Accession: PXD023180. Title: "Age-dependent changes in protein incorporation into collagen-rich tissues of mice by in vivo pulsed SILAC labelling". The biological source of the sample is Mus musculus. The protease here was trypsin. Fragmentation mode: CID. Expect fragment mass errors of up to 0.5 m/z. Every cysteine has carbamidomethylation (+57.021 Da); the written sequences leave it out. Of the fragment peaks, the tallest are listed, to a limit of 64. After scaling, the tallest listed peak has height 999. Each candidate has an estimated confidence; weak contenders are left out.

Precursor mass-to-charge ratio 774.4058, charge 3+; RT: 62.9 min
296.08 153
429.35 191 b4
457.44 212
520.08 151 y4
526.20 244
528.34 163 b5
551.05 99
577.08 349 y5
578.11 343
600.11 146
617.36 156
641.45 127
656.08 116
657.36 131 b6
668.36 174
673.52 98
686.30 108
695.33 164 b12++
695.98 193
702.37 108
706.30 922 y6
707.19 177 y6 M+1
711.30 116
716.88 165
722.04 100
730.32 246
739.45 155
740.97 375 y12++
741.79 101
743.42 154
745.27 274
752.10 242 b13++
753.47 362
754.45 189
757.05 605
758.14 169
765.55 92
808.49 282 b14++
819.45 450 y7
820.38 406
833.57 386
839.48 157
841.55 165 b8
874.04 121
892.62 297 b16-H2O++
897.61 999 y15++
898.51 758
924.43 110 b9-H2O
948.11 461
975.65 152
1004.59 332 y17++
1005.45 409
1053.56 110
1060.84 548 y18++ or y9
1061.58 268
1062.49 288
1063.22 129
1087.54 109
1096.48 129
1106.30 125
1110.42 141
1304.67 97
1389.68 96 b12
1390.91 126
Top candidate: LSLDVEIATYRQLLEGEESR
Confidence: near certain
Other contenders: none close
PTMs: none
Calculated monoisotopic mass: 2320.1911 Da
Precursor mass error: +1.9 ppm
Bond coverage: 10 of 19
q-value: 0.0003
Species: Mus musculus
Residues whose order the peaks leave open: L1-L3, I7-A8, T9-Q12, E17-R20